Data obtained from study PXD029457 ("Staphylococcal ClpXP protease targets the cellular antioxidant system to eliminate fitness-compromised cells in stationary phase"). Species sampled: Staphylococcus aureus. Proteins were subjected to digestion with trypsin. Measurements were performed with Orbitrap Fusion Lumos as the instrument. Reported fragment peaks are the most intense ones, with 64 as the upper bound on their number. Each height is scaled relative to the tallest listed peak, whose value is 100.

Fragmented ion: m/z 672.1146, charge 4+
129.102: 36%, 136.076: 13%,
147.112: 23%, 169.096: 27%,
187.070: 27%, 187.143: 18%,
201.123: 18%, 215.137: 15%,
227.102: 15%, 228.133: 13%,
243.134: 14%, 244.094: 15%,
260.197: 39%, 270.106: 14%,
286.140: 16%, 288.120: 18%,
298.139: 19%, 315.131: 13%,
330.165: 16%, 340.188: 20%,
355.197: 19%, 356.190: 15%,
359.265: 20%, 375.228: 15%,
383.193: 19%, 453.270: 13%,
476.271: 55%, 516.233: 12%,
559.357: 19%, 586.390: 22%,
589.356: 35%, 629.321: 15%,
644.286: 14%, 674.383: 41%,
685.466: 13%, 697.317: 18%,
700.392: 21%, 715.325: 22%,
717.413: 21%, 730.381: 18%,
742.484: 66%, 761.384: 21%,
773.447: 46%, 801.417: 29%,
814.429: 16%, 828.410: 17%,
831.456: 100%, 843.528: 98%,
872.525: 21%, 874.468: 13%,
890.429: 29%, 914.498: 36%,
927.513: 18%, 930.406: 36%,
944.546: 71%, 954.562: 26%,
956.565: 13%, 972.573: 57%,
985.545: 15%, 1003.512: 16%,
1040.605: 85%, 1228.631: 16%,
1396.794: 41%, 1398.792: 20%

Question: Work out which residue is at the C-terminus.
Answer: It is lysine (K).

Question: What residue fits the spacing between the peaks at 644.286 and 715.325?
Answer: The spacing comes out at 71.039. That corresponds to alanine (A), residue mass 71.037.

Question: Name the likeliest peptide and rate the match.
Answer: ADTIDQALADFKPEIIINQITDLK, 0.99

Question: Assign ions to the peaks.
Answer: y7 = 831.456; y9-NH3 = 1040.605; y8 = 944.546; y4 = 476.271; y12 = 1396.794; y2 = 260.197; y1-H2O = 129.102; y5 = 589.356; b2 = 187.070; y1 = 147.112; b7 = 715.325; y6 = 717.413; y6-NH3 = 700.392; int. PEI = 340.188; int. KPE = 355.197; b4-H2O = 383.193; y8-NH3 = 927.513; b7-H2O = 697.317; int. TI-CO = 187.143; b3 = 288.120; b8 = 828.410; y7-NH3 = 814.429; int. DTI = 330.165; int. DQ = 244.094; int. PE = 227.102; y3 = 375.228; int. TI = 215.137; int. INQ = 356.190; int. EI = 243.134; b3-H2O = 270.106; b6 = 644.286; int. IN = 228.133; int. PEII = 453.270; int. DQA = 315.131; b5 = 516.233

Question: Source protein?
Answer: Epimerase (TMSFP482_23110, A0A5S9C532), residues 56 to 79 (shared; other genes: 13).

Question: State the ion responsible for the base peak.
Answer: The ion at m/z 831.456 is y7, corresponding to the last 7 residues (NQITDLK), charge 1+.

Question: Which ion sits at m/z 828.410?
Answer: That's b8 at m/z 828.410, in other words the first 8 residues (ADTIDQAL), charge 1+.